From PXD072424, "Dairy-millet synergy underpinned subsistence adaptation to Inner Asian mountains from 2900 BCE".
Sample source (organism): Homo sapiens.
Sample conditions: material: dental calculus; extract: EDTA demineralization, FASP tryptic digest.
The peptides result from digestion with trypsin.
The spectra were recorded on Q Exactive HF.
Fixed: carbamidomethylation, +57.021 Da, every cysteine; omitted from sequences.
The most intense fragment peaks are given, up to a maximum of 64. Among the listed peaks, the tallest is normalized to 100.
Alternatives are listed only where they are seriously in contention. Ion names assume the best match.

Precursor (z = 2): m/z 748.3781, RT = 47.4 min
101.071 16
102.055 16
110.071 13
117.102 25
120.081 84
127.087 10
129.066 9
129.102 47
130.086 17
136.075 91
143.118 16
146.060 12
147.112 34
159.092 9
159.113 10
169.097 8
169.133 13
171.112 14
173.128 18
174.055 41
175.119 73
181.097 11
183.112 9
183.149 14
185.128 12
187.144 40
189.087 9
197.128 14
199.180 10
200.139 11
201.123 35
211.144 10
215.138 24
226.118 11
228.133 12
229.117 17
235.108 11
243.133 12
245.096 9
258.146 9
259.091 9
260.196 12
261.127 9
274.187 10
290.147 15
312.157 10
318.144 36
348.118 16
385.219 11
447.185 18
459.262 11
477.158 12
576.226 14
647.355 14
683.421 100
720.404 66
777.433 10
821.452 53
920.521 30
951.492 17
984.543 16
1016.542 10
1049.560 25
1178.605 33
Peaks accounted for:
175.119 → y1
720.404 → y6
821.452 → y7
920.521 → y8
1049.560 → y9
1178.605 → y10
318.144 → b2
447.185 → b3
576.226 → b4
290.147 → a2
459.262 → internal PLTF
477.158 → internal W[Dioxidation]EE
102.055 → immonium E
120.081 → immonium F
159.092 → immonium W
Sequence: VW[Dioxidation]EEVTPLTFSR
Match probability: 90%
Lower-ranked matches: none found
Chemical formula: C68H102N16O22
Calculated monoisotopic mass: 1494.7355 Da
Intensity explained: 35%
Bond coverage: 6 of 11
Observed mass: 1494.742 Da
Order not shown by the fragments: V1-W2, P7-S11